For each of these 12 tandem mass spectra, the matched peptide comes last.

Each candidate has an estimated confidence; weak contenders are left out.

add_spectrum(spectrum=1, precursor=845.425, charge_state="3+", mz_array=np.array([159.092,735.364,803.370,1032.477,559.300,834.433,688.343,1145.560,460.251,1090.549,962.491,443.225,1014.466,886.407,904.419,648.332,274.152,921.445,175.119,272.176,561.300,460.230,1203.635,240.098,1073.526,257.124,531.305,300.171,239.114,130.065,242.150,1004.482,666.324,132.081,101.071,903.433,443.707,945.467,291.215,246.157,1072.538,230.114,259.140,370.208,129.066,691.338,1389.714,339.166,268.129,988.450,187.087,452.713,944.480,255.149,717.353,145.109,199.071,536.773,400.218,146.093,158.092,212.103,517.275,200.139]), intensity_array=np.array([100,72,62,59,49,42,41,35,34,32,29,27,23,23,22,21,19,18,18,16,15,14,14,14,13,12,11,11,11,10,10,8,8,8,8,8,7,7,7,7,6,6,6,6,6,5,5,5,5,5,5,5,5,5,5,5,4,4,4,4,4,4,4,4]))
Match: [iTRAQ4plex]-EWVEDTQLWIQQVSSTPSTR [0.99]
Modifications: an iTRAQ 4-plex tag on the N-terminus
Molecular formula: C109[13C]3H172N29[15N]O37
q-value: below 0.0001
Species: Mus musculus
What each peak is: [(101.07, "immonium Q"), (145.11, "tag ion"), (158.09, "y_1-NH3"), (159.09, "immonium W"), (175.12, "y_1"), (212.10, "int TQ-H2O"), (230.11, "int TQ"), (242.15, "int QL"), (246.16, "a_1"), (257.12, "int QQ"), (259.14, "y_2-NH3"), (272.18, "int LW-CO"), (274.15, "b_1"), (300.17, "int LW"), (370.21, "int IQQ"), (443.23, "y_4-NH3"), (460.23, "b_2"), (460.25, "y_4"), (531.31, "a_3"), (536.77, "y_10-H2O^2"), (559.30, "b_3"), (561.30, "y_5"), (648.33, "y_6"), (688.34, "b_4"), (717.35, "y_7-H2O"), (735.36, "y_7"), (803.37, "b_5"), (834.43, "y_8"), (886.41, "b_6-H2O"), (904.42, "b_6"), (944.48, "y_9-H2O"), (945.47, "y_9-NH3"), (962.49, "y_9"), (1004.48, "a_7"), (1014.47, "b_7-H2O"), (1032.48, "b_7"), (1072.54, "y_10-H2O"), (1073.53, "y_10-NH3"), (1090.55, "y_10"), (1145.56, "b_8"), (1203.64, "y_11"), (1389.71, "y_12")]

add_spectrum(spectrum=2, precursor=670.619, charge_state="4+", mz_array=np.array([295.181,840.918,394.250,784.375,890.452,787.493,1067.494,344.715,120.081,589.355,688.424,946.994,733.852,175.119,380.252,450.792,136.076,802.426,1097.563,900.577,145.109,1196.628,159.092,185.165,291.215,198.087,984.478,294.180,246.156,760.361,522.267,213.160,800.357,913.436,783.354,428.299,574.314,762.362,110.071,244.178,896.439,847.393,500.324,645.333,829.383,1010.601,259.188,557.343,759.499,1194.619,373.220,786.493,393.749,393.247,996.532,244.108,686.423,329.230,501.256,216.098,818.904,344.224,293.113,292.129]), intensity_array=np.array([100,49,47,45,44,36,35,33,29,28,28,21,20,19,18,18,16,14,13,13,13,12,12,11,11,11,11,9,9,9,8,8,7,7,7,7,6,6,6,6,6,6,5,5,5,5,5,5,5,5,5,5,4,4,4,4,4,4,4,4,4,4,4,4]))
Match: [iTRAQ4plex]-K[iTRAQ4plex]GDVVIVLTGWRPGSGFTNTMR [0.90]
Modifications: an iTRAQ 4-plex tag on the N-terminus and an iTRAQ 4-plex tag on K1
Molecular formula: C114[13C]6H195N33[15N]2O32S
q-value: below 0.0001
Species: Mus musculus
What each peak is: [(120.08, "immonium F"), (145.11, "tag ion"), (159.09, "immonium W"), (175.12, "y_1"), (185.17, "int VI-CO"), (198.09, "int TN-H2O"), (213.16, "int VI"), (216.10, "int TN"), (244.11, "int GW"), (292.13, "int SGF"), (295.18, "b_3^2"), (344.72, "b_4^2"), (394.25, "b_5^2"), (450.79, "b_6^2"), (500.32, "b_7^2"), (501.26, "int TGWR"), (589.36, "b_3"), (688.42, "b_4"), (733.85, "y_13^2"), (759.50, "a_5"), (784.38, "y_14^2"), (787.49, "b_5"), (840.92, "y_15^2"), (890.45, "y_16^2"), (900.58, "b_6"), (946.99, "y_17^2"), (996.53, "y_18^2"), (1067.49, "y_10")]

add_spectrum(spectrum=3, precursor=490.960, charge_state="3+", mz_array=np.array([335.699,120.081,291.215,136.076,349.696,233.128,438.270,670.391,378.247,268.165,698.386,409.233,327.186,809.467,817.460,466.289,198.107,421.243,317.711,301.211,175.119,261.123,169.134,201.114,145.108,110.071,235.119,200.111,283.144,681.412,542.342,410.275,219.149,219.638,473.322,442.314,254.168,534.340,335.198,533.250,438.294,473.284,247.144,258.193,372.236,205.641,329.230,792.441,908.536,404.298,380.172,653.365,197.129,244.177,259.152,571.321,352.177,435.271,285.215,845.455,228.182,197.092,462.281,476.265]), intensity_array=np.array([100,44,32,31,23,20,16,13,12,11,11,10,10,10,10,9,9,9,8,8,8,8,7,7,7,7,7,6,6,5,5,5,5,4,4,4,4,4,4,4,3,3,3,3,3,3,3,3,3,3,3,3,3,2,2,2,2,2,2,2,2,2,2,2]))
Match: [iTRAQ4plex]-LAHPVQFVFLR [0.99]
Modifications: an iTRAQ 4-plex tag on the N-terminus
Molecular formula: C69[13C]3H111N18[15N]O14
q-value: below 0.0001
Species: Mus musculus
What each peak is: [(110.07, "immonium H"), (120.08, "immonium F"), (145.11, "tag ion"), (175.12, "y_1"), (258.19, "b_1"), (329.23, "b_2"), (435.27, "y_3"), (438.29, "a_3"), (466.29, "b_3"), (534.34, "y_4"), (681.41, "y_5"), (792.44, "y_6-NH3"), (809.47, "y_6"), (908.54, "y_7")]

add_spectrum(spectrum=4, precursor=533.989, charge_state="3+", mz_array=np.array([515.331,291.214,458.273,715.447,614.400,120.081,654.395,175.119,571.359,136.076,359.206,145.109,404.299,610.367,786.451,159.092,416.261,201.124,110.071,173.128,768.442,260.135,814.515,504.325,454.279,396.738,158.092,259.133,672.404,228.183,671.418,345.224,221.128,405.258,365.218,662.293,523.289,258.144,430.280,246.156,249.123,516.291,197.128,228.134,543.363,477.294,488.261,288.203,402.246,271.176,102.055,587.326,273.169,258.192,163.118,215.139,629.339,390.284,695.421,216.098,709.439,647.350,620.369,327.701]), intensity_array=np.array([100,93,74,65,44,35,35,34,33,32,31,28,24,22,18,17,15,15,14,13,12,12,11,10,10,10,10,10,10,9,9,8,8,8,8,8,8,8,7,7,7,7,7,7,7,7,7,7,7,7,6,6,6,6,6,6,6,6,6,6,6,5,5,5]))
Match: [iTRAQ4plex]-DVVLTNVTVVQLR [0.99]
Modifications: an iTRAQ 4-plex tag on the N-terminus
Molecular formula: C68[13C]3H126N19[15N]O21
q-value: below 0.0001
Species: Mus musculus
What each peak is: [(145.11, "tag ion"), (158.09, "y_1-NH3"), (173.13, "int VT-CO"), (175.12, "y_1"), (197.13, "int LT-H2O"), (201.12, "int VT"), (215.14, "int LT"), (216.10, "int TN"), (228.13, "int VQ"), (260.14, "b_1"), (271.18, "y_2-NH3"), (288.20, "y_2"), (359.21, "b_2"), (416.26, "y_3"), (430.28, "a_3"), (458.27, "b_3"), (515.33, "y_4"), (543.36, "a_4"), (571.36, "b_4"), (614.40, "y_5"), (654.40, "b_5-H2O"), (672.40, "b_5"), (715.45, "y_6"), (768.44, "b_6-H2O"), (786.45, "b_6"), (814.52, "y_7")]

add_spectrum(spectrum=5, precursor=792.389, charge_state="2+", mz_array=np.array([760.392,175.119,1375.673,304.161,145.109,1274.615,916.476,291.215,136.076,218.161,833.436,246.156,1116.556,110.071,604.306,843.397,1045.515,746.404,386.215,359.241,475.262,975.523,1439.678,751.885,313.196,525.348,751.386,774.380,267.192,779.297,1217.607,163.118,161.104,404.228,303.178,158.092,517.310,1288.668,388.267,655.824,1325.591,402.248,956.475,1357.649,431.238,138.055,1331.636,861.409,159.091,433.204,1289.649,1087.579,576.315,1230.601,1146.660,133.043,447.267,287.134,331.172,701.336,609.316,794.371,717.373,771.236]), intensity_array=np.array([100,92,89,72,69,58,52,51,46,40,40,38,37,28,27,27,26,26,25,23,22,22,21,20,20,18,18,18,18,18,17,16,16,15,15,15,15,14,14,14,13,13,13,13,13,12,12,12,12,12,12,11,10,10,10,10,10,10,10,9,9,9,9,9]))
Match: [iTRAQ4plex]-TGTAEM[Oxidation]SSILEER [0.99]
Modifications: an iTRAQ 4-plex tag on the N-terminus and oxidation on M6
Molecular formula: C61[13C]3H110N17[15N]O26S
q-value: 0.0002
Species: Mus musculus
What each peak is: [(145.11, "tag ion"), (158.09, "y_1-NH3"), (175.12, "y_1"), (218.16, "a_1"), (246.16, "b_1"), (287.13, "y_2-NH3"), (303.18, "b_2"), (304.16, "y_2"), (386.22, "b_3-H2O"), (404.23, "b_3"), (433.20, "y_3"), (447.27, "a_4"), (475.26, "b_4"), (576.32, "a_5"), (604.31, "b_5"), (746.40, "y_6"), (760.39, "precursor-CH4SO^2"), (774.38, "b_7-CH4SO"), (833.44, "y_7"), (861.41, "b_8-CH4SO"), (916.48, "y_8-CH4SO"), (1045.52, "y_9-CH4SO"), (1087.58, "b_10-CH4SO"), (1116.56, "y_10-CH4SO"), (1217.61, "y_11-CH4SO"), (1274.62, "y_12-CH4SO")]

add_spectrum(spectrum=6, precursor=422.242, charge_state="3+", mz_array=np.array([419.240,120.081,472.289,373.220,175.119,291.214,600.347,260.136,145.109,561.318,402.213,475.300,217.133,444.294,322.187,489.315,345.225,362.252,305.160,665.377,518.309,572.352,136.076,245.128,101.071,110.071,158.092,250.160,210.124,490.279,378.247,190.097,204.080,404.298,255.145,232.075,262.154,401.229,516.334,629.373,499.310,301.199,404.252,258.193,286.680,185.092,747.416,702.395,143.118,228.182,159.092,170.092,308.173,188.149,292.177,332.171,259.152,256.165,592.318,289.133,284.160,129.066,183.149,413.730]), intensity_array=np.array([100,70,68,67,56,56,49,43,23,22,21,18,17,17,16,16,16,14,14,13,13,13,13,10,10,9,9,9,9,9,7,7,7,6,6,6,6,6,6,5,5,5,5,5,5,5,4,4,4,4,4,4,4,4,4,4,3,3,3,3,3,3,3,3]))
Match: [iTRAQ4plex]-DIVQFVPFR [0.99]
Modifications: an iTRAQ 4-plex tag on the N-terminus
Molecular formula: C58[13C]3H93N14[15N]O14
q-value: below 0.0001
What each peak is: [(101.07, "immonium Q"), (120.08, "immonium F"), (145.11, "tag ion"), (158.09, "y_1-NH3"), (175.12, "y_1"), (210.12, "y_3^2"), (217.13, "int PF-CO"), (245.13, "int PF"), (260.14, "b_1"), (305.16, "y_2-NH3"), (322.19, "y_2"), (345.23, "a_2"), (373.22, "b_2"), (401.23, "y_3-H2O"), (402.21, "y_3-NH3"), (419.24, "y_3"), (444.29, "a_3"), (472.29, "b_3"), (518.31, "y_4"), (572.35, "a_4"), (600.35, "b_4"), (665.38, "y_5"), (747.42, "b_5")]

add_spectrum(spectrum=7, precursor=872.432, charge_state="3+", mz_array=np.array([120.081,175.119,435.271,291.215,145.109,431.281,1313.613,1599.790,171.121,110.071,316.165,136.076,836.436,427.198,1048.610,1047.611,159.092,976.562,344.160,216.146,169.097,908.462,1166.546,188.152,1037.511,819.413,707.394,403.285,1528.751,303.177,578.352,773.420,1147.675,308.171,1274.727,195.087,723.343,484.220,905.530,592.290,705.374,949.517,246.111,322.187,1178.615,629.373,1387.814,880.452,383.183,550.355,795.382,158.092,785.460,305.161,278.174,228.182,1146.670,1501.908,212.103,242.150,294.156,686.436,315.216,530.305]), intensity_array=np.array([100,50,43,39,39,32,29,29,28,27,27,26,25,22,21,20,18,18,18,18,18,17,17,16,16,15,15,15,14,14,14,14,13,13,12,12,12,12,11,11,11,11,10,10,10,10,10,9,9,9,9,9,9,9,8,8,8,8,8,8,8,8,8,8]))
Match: [iTRAQ4plex]-SC[Carbamidomethyl]TVLNVEGDAFGAGLLQSYVDR [0.90]
Modifications: an iTRAQ 4-plex tag on the N-terminus and carbamidomethylation on C2
Molecular formula: C110[13C]3H179N30[15N]O38S
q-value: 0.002
Species: Mus musculus
What each peak is: [(120.08, "immonium F"), (136.08, "immonium Y"), (145.11, "tag ion"), (158.09, "y_1-NH3"), (175.12, "y_1"), (242.15, "int AGL"), (592.29, "b_4"), (705.37, "b_5"), (819.41, "b_6"), (880.45, "y_7"), (1178.62, "y_11")]

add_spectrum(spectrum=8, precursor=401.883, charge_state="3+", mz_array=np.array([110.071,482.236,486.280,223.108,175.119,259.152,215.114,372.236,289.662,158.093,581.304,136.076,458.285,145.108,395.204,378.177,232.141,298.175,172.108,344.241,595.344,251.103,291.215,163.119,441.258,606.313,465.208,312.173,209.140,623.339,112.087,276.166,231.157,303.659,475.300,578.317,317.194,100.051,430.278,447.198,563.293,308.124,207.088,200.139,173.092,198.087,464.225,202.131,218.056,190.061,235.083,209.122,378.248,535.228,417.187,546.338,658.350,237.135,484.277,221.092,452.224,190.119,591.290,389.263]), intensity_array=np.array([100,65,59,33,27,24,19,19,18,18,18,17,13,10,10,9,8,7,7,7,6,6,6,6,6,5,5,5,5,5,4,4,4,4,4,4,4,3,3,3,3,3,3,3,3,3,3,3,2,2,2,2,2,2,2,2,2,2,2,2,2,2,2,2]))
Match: [iTRAQ4plex]-NLNHVSYGR [0.99]
Modifications: an iTRAQ 4-plex tag on the N-terminus
Molecular formula: C49[13C]3H82N17[15N]O15
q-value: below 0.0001
Species: Mus musculus
What each peak is: [(110.07, "immonium H"), (112.09, "immonium R-NH3"), (136.08, "immonium Y"), (145.11, "tag ion"), (158.09, "y_1-NH3"), (175.12, "y_1"), (209.14, "int HV-CO"), (215.11, "y_2-NH3"), (221.09, "int YG"), (223.11, "int SY-CO"), (231.16, "a_1"), (232.14, "y_2"), (237.14, "int HV"), (251.10, "int SY"), (259.15, "b_1"), (303.66, "b_4-NH3^2"), (308.12, "int SYG"), (312.17, "b_4^2"), (344.24, "a_2"), (372.24, "b_2"), (378.18, "y_3-NH3"), (395.20, "y_3"), (458.29, "a_3"), (464.23, "y_4-H2O"), (465.21, "y_4-NH3"), (482.24, "y_4"), (486.28, "b_3"), (563.29, "y_5-H2O"), (581.30, "y_5"), (595.34, "a_4"), (606.31, "b_4-NH3"), (623.34, "b_4")]

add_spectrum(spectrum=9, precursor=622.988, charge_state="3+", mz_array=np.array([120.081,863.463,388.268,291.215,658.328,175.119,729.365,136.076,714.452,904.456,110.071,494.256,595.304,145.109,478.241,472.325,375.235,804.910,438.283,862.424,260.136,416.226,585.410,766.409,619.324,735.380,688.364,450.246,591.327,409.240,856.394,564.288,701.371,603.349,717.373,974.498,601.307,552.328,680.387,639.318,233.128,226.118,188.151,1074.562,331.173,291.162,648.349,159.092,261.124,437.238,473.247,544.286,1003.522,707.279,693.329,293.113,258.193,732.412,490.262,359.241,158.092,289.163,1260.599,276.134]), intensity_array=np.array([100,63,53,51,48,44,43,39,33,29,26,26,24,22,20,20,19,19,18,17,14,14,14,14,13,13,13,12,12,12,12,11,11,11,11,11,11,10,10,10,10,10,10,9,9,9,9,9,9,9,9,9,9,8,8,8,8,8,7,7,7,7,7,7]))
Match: [iTRAQ4plex]-VGDGAGGAFQPYLDSLR [0.99]
Modifications: an iTRAQ 4-plex tag on the N-terminus
Molecular formula: C80[13C]3H127N22[15N]O26
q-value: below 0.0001
Species: Mus musculus
What each peak is: [(120.08, "immonium F"), (136.08, "immonium Y"), (145.11, "tag ion"), (158.09, "y_1-NH3"), (175.12, "y_1"), (276.13, "int GAF"), (375.24, "y_3"), (416.23, "b_3"), (473.25, "b_4"), (490.26, "y_4"), (544.29, "b_5"), (601.31, "b_6"), (603.35, "y_5"), (658.33, "b_7"), (701.37, "a_8"), (729.37, "b_8"), (766.41, "y_6"), (863.46, "y_7"), (974.50, "y_8-NH3")]

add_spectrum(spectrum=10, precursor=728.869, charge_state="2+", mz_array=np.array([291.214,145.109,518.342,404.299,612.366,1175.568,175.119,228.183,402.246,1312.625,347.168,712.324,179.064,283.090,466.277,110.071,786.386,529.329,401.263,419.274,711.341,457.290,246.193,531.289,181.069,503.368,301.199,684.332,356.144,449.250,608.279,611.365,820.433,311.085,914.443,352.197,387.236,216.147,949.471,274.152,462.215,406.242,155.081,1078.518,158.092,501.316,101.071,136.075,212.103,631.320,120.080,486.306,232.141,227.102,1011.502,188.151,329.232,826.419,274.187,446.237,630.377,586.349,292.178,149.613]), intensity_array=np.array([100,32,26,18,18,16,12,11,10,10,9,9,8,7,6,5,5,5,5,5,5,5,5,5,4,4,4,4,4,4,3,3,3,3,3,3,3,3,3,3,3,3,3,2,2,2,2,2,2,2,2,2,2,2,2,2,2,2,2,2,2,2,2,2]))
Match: [iTRAQ4plex]-SDVGQWSSPPPR [0.90]
Modifications: an iTRAQ 4-plex tag on the N-terminus
Molecular formula: C61[13C]3H97N18[15N]O20
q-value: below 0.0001
Species: Mus musculus
What each peak is: [(101.07, "immonium Q"), (145.11, "tag ion"), (158.09, "y_1-NH3"), (175.12, "y_1"), (232.14, "b_1"), (347.17, "b_2"), (352.20, "y_3-NH3"), (446.24, "b_3"), (449.25, "y_4-NH3"), (466.28, "y_4"), (631.32, "b_5"), (826.42, "y_7"), (1011.50, "y_9")]

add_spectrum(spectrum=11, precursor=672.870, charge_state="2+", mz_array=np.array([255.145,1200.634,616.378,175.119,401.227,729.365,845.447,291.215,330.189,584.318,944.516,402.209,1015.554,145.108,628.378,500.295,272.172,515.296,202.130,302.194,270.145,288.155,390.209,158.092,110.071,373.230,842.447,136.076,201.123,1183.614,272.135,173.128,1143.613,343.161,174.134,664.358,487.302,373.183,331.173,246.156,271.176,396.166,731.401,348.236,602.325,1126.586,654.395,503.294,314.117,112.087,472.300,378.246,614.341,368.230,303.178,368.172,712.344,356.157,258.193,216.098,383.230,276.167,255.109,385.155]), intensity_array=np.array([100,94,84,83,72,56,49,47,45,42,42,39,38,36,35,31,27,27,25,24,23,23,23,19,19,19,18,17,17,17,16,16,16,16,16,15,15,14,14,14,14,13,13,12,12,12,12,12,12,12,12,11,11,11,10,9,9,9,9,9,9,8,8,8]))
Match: [iTRAQ4plex]-GQAVNDLITNR [0.99]
Modifications: an iTRAQ 4-plex tag on the N-terminus
Molecular formula: C53[13C]3H97N18[15N]O19
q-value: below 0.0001
Species: Mus musculus
What each peak is: [(112.09, "immonium R-NH3"), (145.11, "tag ion"), (158.09, "y_1-NH3"), (174.13, "a_1"), (175.12, "y_1"), (202.13, "b_1"), (216.10, "int TN"), (272.14, "y_2-NH3"), (302.19, "a_2"), (330.19, "b_2"), (343.16, "int NDL"), (373.18, "y_3-NH3"), (373.23, "a_3"), (390.21, "y_3"), (401.23, "b_3"), (472.30, "a_4"), (500.30, "b_4"), (503.29, "y_4"), (614.34, "b_5"), (616.38, "y_5"), (664.36, "precursor-NH3^2"), (712.34, "b_6-NH3"), (729.37, "b_6"), (731.40, "y_6"), (842.45, "b_7"), (845.45, "y_7"), (944.52, "y_8"), (1015.55, "y_9"), (1126.59, "y_10-NH3"), (1143.61, "y_10")]

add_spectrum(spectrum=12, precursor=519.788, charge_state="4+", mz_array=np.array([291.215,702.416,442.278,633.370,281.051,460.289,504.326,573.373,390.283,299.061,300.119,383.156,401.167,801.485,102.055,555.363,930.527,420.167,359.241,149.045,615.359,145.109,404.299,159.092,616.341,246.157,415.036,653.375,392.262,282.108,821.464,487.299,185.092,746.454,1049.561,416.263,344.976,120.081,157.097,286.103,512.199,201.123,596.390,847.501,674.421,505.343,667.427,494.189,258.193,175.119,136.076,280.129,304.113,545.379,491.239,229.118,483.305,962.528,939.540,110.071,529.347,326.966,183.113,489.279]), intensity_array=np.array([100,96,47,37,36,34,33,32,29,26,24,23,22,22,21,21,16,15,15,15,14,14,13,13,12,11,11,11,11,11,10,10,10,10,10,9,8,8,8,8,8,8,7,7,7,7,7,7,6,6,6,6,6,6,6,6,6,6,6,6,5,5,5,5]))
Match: [iTRAQ4plex]-TITLEVEPSDTIENVK[iTRAQ4plex] [0.99]
Modifications: an iTRAQ 4-plex tag on the N-terminus and an iTRAQ 4-plex tag on K16
Molecular formula: C85[13C]6H154N20[15N]2O32
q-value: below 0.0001
What each peak is: [(102.06, "immonium E"), (145.11, "tag ion"), (157.10, "int PS-CO"), (185.09, "int PS"), (201.12, "int EV-CO"), (229.12, "int EV"), (246.16, "b_1"), (282.11, "int PSD-H2O"), (286.10, "int SDT-H2O"), (291.22, "y_1"), (300.12, "int PSD"), (304.11, "int SDT"), (359.24, "b_2"), (390.28, "y_2"), (401.17, "int PSDT"), (442.28, "b_3-H2O"), (460.29, "b_3"), (487.30, "y_3-NH3"), (504.33, "y_3"), (545.38, "a_4"), (555.36, "b_4-H2O"), (573.37, "b_4"), (615.36, "y_4-H2O"), (616.34, "y_4-NH3"), (633.37, "y_4"), (674.42, "a_5"), (702.42, "b_5"), (746.45, "y_5"), (801.49, "b_6"), (847.50, "y_6"), (930.53, "b_7"), (962.53, "y_7"), (1049.56, "y_8")]

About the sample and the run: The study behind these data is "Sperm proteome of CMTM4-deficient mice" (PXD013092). Sample species: Mus musculus. Sample details: material: sperm; itraq mix: Cmtm4 knockout and wild type. Protein cleavage by trypsin. The instrument used was Q Exactive.